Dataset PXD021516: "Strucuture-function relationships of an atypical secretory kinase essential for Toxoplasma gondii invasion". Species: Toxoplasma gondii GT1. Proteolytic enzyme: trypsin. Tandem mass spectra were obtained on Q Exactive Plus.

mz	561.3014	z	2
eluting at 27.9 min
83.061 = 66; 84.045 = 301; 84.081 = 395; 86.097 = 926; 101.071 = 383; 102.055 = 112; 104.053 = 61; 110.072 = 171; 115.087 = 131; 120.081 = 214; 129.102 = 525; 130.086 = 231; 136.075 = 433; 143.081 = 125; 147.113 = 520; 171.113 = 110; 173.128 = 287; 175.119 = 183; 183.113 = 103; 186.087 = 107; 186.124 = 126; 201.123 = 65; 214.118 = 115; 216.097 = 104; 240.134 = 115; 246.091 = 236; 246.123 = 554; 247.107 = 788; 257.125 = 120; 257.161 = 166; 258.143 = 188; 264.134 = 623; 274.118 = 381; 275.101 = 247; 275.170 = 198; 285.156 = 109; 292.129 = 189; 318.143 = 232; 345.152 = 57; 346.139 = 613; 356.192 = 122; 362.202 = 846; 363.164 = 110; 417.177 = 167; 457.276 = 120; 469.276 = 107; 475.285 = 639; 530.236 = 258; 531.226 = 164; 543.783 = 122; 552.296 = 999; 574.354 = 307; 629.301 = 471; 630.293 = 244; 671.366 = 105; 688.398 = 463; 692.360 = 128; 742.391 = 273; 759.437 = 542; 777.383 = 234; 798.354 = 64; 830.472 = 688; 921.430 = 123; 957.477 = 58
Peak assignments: 84.045: Imm-Q-NH3, 84.081: Imm-K-NH3, 86.097: Imm-L/I, 101.071: a1, 115.087: AA-CO internal, 129.102: y1-H2O, 130.086: y1-NH3, 136.075: Imm-Y, 143.081: AA internal, 147.113: y1, 173.128: LS-CO internal, 183.113: LS-H2O internal, 186.087: AN internal, 186.124: NV-CO internal, 201.123: LS internal, 214.118: NV internal, 216.097: SQ internal, 257.125: AAN internal, 257.161: y2-H2O, 258.143: y2-NH3, 264.134: a2, 274.118: b2-H2O, 275.101: b2-NH3, 275.170: y2, 285.156: ANV internal, 292.129: b2, 345.152: b3-H2O, 346.139: b3-NH3, 356.192: AANV internal, 362.202: y3, 363.164: b3, 417.177: b4-NH3, 457.276: y4-H2O, 475.285: y4, 530.236: b5-H2O, 552.296: precursor-H2O^2, 574.354: y5, 629.301: b6-H2O, 630.293: b6-NH3, 671.366: y6-NH3, 688.398: y6, 742.391: b7-H2O, 759.437: y7, 830.472: y8, 957.477: b9-H2O
Putative peptide: QYAANVLSQK (near certain, 99%)
Formula: C49H80N14O16
Calculated mass: 1120.5877 Da
Precursor mass error: +0.5 ppm
Matched intensity: 79%
Bond coverage: 8 of 9
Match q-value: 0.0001
Organism: Toxoplasma gondii
Precursor neutral mass: 1120.588 Da
Order not fixed by the main ion series: Q1-Y2